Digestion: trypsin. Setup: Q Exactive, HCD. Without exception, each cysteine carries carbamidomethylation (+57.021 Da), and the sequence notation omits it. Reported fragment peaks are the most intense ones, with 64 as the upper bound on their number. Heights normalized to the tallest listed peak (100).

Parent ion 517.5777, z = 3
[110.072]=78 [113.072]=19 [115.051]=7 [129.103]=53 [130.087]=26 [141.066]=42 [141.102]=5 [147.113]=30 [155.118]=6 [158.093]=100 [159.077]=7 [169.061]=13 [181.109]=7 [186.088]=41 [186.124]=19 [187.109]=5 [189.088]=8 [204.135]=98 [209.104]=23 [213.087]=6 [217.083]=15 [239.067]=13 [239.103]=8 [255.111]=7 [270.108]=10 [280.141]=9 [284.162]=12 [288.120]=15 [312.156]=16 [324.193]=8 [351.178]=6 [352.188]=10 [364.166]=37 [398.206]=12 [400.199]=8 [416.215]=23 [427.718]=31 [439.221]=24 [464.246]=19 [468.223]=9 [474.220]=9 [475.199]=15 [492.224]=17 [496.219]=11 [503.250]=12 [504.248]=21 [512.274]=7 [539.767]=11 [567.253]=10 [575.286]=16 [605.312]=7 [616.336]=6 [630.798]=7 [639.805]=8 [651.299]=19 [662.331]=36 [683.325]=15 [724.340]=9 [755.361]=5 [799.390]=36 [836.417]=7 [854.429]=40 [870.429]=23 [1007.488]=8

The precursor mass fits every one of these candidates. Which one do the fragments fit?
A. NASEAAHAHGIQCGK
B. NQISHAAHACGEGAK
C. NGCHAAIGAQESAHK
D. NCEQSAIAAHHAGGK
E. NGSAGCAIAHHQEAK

NASEAAHAHGIQCGK, candidate A.

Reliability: 99%
Ion assignments: H immonium at 110.072, y1-H2O+ at 129.103, y1-NH3+ at 130.087, internal-AS-H2O at 141.066, y1+ at 147.113, a2+ at 158.093, internal-AS at 159.077, b2-NH3+ at 169.061, internal-AH-CO at 181.109, b2+ at 186.088, y2-H2O+ at 186.124, y2-NH3+ at 187.109, internal-SE-CO at 189.088, y2+ at 204.135, internal-AH at 209.104, internal-SE at 217.083, b3-H2O+ at 255.111, internal-ASE-H2O at 270.108, internal-AAH at 280.141, internal-ASE at 288.120, internal-AAHA at 351.178, y3+ at 364.166, y7++ at 400.199, y4-NH3+ at 475.199, y4+ at 492.224, y9++ at 504.248, y10++ at 539.767, y11++ at 575.286, y5+ at 605.312, y12-H2O++ at 630.798, y12++ at 639.805, y6+ at 662.331, y13++ at 683.325, y7+ at 799.390, y8+ at 870.429, y9+ at 1007.488